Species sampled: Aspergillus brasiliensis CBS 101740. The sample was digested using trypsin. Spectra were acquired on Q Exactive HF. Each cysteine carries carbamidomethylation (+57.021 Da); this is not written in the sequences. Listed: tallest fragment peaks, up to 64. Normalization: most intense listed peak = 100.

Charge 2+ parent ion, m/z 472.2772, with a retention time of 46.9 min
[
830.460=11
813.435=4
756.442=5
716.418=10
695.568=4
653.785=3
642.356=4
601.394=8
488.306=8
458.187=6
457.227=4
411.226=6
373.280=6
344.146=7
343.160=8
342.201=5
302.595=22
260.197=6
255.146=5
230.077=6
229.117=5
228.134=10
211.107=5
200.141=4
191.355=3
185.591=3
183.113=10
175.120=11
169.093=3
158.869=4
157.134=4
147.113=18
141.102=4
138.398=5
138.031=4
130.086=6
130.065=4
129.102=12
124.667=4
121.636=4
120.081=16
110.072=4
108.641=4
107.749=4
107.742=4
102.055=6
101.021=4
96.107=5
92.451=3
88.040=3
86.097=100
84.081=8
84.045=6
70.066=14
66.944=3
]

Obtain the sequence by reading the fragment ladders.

The 2+ precursor ion, m/z 472.2772, has neutral mass 942.540 Da.

From the C-terminus, the y series, with water plus one proton (19.018) as its origin:
y1 147.113: +128.095 = K
y2 260.197: +113.084 = L/I
y3 373.280: +113.083 = L/I
y4 488.306: +115.026 = D
y5 601.394: +113.088 = L/I
y6 716.418: +115.024 = D
y7 830.460: +114.042 = N
Beyond the last y ion, up to the whole peptide (MH+): 113.09 = L/I

b ions read from the N-terminal end; the starting point is a proton (1.007):
b2 228.134: +227.127 = a gap consistent with A + R, or L/I + N, or Q + V
b3 343.160: +115.026 = D

LNDIDLIK is the matched peptide, and its calculated mass is 942.539 Da. The steps do not tell L from I, so the letters chosen there are not shown by the ladders.

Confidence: 99%
Marked peaks: [(84.081, "K-NH3 immonium"), (86.097, "L/I immonium"), (88.040, "D immonium"), (129.102, "y1-H2O"), (130.086, "y1-NH3"), (147.113, "y1"), (200.141, "a2"), (211.107, "b2-NH3"), (228.134, "b2"), (229.117, "internal-DI"), (230.077, "internal-ND"), (260.197, "y2"), (342.201, "internal-IDL"), (343.160, "b3"), (344.146, "internal-DID"), (373.280, "y3"), (457.227, "internal-DIDL"), (458.187, "internal-NDID"), (488.306, "y4"), (601.394, "y5"), (716.418, "y6"), (813.435, "y7-NH3"), (830.460, "y7")]